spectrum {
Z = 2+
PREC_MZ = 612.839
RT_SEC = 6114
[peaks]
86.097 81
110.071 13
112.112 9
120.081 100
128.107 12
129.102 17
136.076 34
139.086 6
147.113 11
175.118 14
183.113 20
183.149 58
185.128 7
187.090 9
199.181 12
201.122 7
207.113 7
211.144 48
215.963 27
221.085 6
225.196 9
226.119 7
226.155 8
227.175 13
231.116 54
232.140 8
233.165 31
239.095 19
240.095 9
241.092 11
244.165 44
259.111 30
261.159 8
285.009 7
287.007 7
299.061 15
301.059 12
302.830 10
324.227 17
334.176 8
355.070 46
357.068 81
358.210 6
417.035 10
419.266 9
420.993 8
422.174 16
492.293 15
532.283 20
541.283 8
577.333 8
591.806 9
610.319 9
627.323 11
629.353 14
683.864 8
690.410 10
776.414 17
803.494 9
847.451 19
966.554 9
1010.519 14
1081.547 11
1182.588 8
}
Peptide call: [+26.0157]-TMYLLGYIPK
Reliability: more likely than not, 70%
Other contenders: none found
Observed mass: 1223.663 Da
Ions assigned:
147.113  y1
244.165  y2
577.333  y5
690.410  y6
803.494  y7
966.554  y8
259.111  b2
422.174  b3
129.102  y1-H2O
226.155  y2-H2O
231.116  a2
334.176  int LGY
86.097  Imm-L/I
136.076  Imm-Y

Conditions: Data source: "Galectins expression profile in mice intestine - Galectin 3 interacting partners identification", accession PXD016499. Source species: Mus musculus. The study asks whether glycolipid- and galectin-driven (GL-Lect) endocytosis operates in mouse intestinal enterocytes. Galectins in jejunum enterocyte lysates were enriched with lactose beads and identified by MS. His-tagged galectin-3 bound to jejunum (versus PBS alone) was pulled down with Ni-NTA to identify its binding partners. Sample details: strain: C57BL/6; material: jejunum enterocytes. The peptides result from digestion with trypsin. Spectra were acquired by HCD fragmentation.